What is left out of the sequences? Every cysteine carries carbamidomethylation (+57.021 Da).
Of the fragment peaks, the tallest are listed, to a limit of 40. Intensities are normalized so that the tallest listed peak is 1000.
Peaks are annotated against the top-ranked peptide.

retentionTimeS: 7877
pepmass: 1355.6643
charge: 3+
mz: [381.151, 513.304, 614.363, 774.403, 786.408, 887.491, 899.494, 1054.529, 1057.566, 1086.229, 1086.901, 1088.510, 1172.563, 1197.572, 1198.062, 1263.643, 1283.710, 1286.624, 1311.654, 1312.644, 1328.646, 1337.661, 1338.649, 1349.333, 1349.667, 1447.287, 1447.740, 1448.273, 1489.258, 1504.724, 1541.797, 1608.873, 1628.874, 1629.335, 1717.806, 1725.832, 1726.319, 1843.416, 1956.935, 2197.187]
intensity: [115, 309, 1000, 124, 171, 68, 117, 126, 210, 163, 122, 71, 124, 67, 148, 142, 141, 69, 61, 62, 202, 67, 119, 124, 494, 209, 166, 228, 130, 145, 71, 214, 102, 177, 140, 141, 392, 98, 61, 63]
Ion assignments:
614.363 → y6
786.408 → y8
899.494 → y9
1057.566 → y11
1283.710 → y13
1489.258 → y29++
381.151 → b4
1088.510 → b10
1541.797 → b15
1054.529 → b20++
1198.062 → b23++
1504.724 → b28++
1726.319 → b33++
1717.806 → b33-NH3++
1349.667 → precursor-H2O+++
Shortlist:
#1 HAGDTHQLVEGLVAINHSIDN(+0.98)GDEEELLSALGDPAASIR | 0.75
#2 HAGDTHQLVEGLVAIN(+0.98)HSIDNGDEEELLSALGDPAASIR | 0.05
Protein's organism: Nematostella vectensis | Observed mass: 4063.971 Da

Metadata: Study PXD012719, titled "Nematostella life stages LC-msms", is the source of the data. Sample from Nematostella vectensis. Peptides were generated by digestion with trypsin. Instrument and fragmentation method: Q Exactive, HCD.